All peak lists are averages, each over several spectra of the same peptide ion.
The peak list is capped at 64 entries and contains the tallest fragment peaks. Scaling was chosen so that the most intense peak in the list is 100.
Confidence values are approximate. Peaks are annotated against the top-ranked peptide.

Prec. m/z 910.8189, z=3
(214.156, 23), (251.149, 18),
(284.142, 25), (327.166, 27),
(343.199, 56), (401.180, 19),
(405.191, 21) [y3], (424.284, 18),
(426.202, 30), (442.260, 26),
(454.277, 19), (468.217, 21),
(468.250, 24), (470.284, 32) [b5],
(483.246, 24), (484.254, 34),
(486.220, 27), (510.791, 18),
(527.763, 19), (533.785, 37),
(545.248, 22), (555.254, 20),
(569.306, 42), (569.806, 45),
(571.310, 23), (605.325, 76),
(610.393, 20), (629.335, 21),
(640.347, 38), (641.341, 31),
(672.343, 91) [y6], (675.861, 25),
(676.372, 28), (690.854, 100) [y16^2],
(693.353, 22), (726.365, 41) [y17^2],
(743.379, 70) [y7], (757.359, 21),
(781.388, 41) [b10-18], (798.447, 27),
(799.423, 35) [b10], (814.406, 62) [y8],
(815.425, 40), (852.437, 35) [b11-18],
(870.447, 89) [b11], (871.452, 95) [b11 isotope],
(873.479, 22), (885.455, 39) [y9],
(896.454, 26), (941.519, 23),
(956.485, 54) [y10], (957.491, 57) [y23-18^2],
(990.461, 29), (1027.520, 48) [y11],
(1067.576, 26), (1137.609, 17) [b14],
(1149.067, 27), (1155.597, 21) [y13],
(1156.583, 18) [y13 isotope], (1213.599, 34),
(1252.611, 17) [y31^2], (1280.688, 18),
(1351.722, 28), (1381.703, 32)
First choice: ILSVGSGGGAAPVAAAAPAGGAAAAAAPAVEEK (prob. 90%)
Modified residues: none; Calculated monoisotopic mass: 2729.4348 Da; Cleavages seen: 15 of 32; Protein: Large ribosomal subunit protein P1 (RPP1A, P52855); Stretches of unproven order: S3-G5, S6-A10, P12-A14, P18-G20, G21-A22, P28-V30, E31-K33

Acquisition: The origin of the sample is Zea mays. Precursor fragmentation: CID.